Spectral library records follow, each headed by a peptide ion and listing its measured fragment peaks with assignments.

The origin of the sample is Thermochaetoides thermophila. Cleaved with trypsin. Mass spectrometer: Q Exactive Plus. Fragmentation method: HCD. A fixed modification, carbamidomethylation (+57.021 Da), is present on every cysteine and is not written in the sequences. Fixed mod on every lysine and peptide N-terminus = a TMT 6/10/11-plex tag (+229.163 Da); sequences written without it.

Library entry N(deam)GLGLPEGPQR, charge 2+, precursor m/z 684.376
104.05; 3 | 110.07; 11 | 112.09; 2 (Imm-R-NH3) |
113.73; 2 | 120.08; 12 | 136.08; 16 |
143.12; 2 | 173.15; 2 | 173.47; 6 |
175.12; 11 (y1) | 218.06; 1 | 226.12; 2 (int. PQ) |
230.17; 24 (tag ion) | 247.18; 2 | 248.18; 48 |
273.21; 8 | 284.12; 2 (int. PEG) | 315.26; 2 |
344.19; 3 | 345.20; 73 (b1) | 359.03; 3 |
376.28; 5 | 383.20; 5 (y3-NH3) | 402.22; 3 (b2) |
409.21; 2 | 417.72; 4 | 423.20; 2 |
440.22; 7 (y4-NH3) | 444.30; 2 | 447.31; 2 |
449.70; 2 | 457.25; 36 (y4) | 457.71; 3 |
477.32; 2 | 487.31; 2 (a3) | 488.27; 3 |
509.23; 2 (int. PEGPQ) | 515.30; 3 (b3) | 534.31; 5 |
572.32; 11 (b4) | 581.36; 2 | 603.29; 37 |
623.31; 3 | 641.42; 2 | 649.30; 2 |
657.41; 11 | 662.38; 2 | 663.37; 2 |
666.32; 10 (y6-NH3) | 672.64; 2 | 674.44; 2 |
675.37; 6 (p-H2O^2+) | 675.87; 6 (p-H2O^2+ isotope) | 677.98; 2 |
678.31; 2 | 678.65; 2 | 680.34; 4 |
694.44; 2 | 697.37; 11 | 722.37; 3 |
750.36; 18 | 775.95; 2 | 776.45; 2 |
787.52; 2 | 796.43; 2 (y7) | 817.41; 2 |
834.43; 5 | 853.45; 5 (y8) | 883.51; 6 (a7) |
885.43; 4 | 910.50; 2 | 911.50; 24 (b7) |
913.43; 6 | 924.58; 2 | 931.45; 2 |
948.47; 2 | 950.03; 2 | 964.51; 3 |
966.53; 2 (y9) | 968.52; 9 (b8) | 970.44; 14 |
1006.53; 2 (y10-NH3) | 1023.56; 100 (y10) | 1025.63; 2 |
1073.49; 2 | 1092.58; 7 | 1101.48; 3 |
1119.51; 3 | 1120.59; 3 | 1121.57; 3 |
1136.53; 2 | 1138.58; 12 | 1193.62; 3 |
1195.60; 2 | 1209.61; 3 | 1210.62; 16 |
1212.63; 22 | 1212.76; 2 | 1213.76; 2 |
1215.53; 4
How sure: 0.99